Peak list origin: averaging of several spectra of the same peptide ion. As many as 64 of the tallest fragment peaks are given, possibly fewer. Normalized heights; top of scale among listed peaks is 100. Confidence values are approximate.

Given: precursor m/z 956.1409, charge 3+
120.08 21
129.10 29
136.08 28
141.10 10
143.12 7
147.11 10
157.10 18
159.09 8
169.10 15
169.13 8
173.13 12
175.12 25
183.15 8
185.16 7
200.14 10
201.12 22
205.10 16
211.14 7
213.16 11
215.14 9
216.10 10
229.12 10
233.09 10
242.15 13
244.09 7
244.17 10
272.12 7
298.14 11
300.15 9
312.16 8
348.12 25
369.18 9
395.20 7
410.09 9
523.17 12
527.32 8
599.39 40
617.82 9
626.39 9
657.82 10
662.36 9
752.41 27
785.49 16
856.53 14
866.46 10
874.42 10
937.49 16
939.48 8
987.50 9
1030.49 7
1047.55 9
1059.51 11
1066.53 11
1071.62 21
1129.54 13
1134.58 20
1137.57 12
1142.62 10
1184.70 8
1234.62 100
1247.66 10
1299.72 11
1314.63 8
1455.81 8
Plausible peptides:
1. TMDIGGDKPVDYLNIPAEANPFLGYR	90%
Mods: none | Calculated monoisotopic mass: 2865.4007 Da | Protein: Multiphosphoryl transfer protein 2 (ptsA, P32670) | Position in protein: 445-470 | Organism: Escherichia coli | Residues whose order the peaks leave open: T1-M2, I4-I15, P21-L23, G24-Y25
Ions assigned: 120.08 F immonium, 136.08 Y immonium, 175.12 y1+, 205.10 a2+, 233.09 b2+, 272.12 AEA internal, 298.14 PAE internal, 312.16 PVD internal, 348.12 b3+, 369.18 PAEA internal, 395.20 y3+, 617.82 y11++, 752.41 y6+, 866.46 y7+, 937.49 y8+, 1066.53 y9+, 1137.57 y10+, 1234.62 y11+

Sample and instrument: Taxonomy: Escherichia coli. Fragmentation mode: HCD.